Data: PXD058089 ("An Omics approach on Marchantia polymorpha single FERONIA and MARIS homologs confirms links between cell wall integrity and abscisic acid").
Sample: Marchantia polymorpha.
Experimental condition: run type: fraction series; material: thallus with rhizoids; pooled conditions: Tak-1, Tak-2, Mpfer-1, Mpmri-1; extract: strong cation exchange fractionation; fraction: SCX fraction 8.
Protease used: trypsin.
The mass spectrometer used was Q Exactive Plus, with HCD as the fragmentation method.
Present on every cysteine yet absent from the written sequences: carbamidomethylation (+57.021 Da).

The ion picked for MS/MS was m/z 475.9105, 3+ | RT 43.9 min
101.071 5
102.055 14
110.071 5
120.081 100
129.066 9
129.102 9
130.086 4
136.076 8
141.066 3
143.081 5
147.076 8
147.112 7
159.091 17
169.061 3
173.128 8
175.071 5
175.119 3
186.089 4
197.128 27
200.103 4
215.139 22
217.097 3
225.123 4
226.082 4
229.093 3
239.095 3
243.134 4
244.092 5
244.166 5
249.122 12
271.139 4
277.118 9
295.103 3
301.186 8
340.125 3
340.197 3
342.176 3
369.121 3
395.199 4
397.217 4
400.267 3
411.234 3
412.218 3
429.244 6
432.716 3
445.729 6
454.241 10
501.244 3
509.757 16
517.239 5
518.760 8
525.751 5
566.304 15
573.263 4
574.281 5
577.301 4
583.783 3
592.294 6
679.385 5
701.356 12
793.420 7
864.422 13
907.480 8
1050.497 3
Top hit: ELFENNIHQGPK (99%)
Modifications: none
Elemental formula: C63H96N18O20
Monoisotopic mass: 1424.7048 Da
Mass error: +3.4 ppm
Protein match: Auxin transport protein BIG (AXG93_4324s1370, A0A176VZX8)
Taxon: Marchantia polymorpha
Residues the ladder does not order: E1-L2
Fragment matches: immonium F (120.081) | a_2 (215.139) | y_9-H2O^2 (509.757) | y_5 (566.304) | a_1 (102.055) | int(FE-CO) (249.122) | y_8^2 (454.241) | y_1-H2O (129.102) | int(FE) (277.118) | y_9^2 (518.760) | y_8 (907.480) | y_3 (301.186) | y_1 (147.112) | y_7 (793.420) | y_4 (429.244) | y_10^2 (592.294) | y_8-NH3^2 (445.729) | immonium Q (101.071) | immonium H (110.071) | y_6 (679.385) | y_2 (244.166) | int(EN) (244.092) | y_10^3 (395.199) | int(QG) (186.089) | y_1-NH3 (130.086) | y_7^2 (397.217) | int(EN-H2O) (226.082) | b_2-H2O (225.123) | b_2 (243.134) | y_4-NH3 (412.218) | y_10-NH3^2 (583.783) | int(NN) (229.093) | y_4-H2O (411.234) | int(NNI) (342.176) | y_6^2 (340.197)